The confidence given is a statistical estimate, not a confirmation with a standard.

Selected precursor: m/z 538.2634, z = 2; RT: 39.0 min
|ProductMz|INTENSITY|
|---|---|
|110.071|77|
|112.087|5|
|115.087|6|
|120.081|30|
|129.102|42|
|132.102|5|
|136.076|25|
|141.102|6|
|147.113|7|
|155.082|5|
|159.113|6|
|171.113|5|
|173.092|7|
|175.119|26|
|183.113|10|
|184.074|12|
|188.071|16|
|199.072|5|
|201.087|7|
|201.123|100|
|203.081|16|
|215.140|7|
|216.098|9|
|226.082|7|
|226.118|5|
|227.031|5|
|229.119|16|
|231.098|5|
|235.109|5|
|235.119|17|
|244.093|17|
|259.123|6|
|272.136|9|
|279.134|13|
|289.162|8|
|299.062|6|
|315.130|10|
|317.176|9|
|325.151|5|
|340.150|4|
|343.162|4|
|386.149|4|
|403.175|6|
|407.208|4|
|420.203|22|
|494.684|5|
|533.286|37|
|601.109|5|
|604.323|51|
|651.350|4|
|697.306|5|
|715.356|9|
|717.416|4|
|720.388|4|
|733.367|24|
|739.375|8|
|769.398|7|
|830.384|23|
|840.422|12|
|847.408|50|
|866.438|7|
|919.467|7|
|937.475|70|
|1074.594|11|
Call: DLNEAIMNR (prob. 0.99)
Modified residues: none
Formula: C43H74N14O16S
Monoisotopic mass: 1074.5128 Da
Precursor error: -0.5 ppm
Bond coverage: 7 of 8
Protein: Signal-induced proliferation-associated 1-like protein 1 (SIPA1L1, O43166)
Position in protein: 342-350
Measured neutral mass: 1074.512 Da
Stretches of unproven order: D1-L2
Annotation:
112.09,imm(R-NH3)
173.09,internal-EA-CO
175.12,y1+
201.09,internal-EA
201.12,a2+
216.10,internal-NE-CO
226.08,internal-NE-H2O
229.12,b2+
244.09,internal-NE
272.14,y2-NH3+
289.16,y2+
315.13,internal-NEA
325.15,b3-H2O+
343.16,b3+
403.18,y3-NH3+
420.20,y3+
533.29,y4+
604.32,y5+
715.36,y6-H2O+
733.37,y6+
830.38,y7-NH3+
847.41,y7+

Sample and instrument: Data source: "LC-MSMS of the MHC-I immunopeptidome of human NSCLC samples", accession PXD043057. Species of origin: Homo sapiens. Sample details: material: lung tumor tissue; clinical group: non-small cell lung carcinoma; extract: MHC class I immunoprecipitation (W6/32), eluted peptides. The peptides were measured without protease digestion. Spectra from orbitrap.